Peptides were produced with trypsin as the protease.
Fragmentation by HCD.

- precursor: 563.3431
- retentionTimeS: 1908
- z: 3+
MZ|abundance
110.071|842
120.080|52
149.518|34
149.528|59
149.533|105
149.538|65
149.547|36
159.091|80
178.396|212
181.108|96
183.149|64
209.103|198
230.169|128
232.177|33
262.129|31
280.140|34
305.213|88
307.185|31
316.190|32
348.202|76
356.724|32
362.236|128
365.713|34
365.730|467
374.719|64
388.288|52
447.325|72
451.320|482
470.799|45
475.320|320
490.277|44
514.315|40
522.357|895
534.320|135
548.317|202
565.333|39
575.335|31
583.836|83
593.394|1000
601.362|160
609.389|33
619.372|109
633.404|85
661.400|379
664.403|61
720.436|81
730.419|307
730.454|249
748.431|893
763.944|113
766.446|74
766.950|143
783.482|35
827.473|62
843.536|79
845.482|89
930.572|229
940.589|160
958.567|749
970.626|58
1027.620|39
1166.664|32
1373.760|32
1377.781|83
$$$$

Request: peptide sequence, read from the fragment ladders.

At charge 3+, a precursor m/z of 563.3431 gives a neutral mass of 1687.007 Da.

Stepping through the y ions from the C-terminus, beginning from water plus a proton (19.018):
y1 451.320: +432.302 = K(+304.21)
y2 522.357: +71.037 = A
y3 593.394: +71.037 = A
y4 730.454: +137.060 = H
y5 843.536: +113.082 = L/I
y6 940.589: +97.053 = P
y7 1027.620: +87.031 = S
Subtracting the last y ion from MH+: 660.39 = residues not identified by this step

b ladder, starting at 1.007 for a proton, read from the N-terminus:
b1 362.236: +361.229 = G with the terminal +304.21
b2 475.320: +113.084 = L/I
b3 661.400: +186.080 = W
b4 748.431: +87.031 = S
b5 845.482: +97.051 = P
b6 958.567: +113.085 = L/I
b8 1166.664: +208.097 = tentatively A + H, order unknown
From the end of the b ladder to the whole peptide (MH+, less water): 503.34 = tentatively A + K(+304.21), order unknown

The peptide comes out as (tmtpro)-GIWSPLHAAK(tmtpro), calculated mass 1687.007 Da. The steps do not tell L from I, so the letters chosen there are not shown by the ladders.

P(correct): 99%
Fragment annotation:
- 593.394: y3
- 522.357: y2
- 748.431: b4
- 110.071: imm H
- 958.567: b6
- 451.320: y1
- 365.730: y4++
- 661.400: b3
- 475.320: b2
- 730.419: b4-H2O
- 730.454: y4
- 930.572: a6
- 548.317: b7++
- 209.103: int HA
- 940.589: y6
- 362.236: b1
- 181.108: int HA-CO
- 845.482: b5
- 305.213: whole tag
- 633.404: a3
- 583.836: b8++
- 720.436: a4
- 159.091: imm W
- 843.536: y5
- 348.202: int PLH
- 447.325: a2
- 827.473: b5-H2O
- 470.799: y6++
- 490.277: int PLHAA
- 514.315: y7++
- 1027.620: y7
- 280.140: int HAA
- 1166.664: b8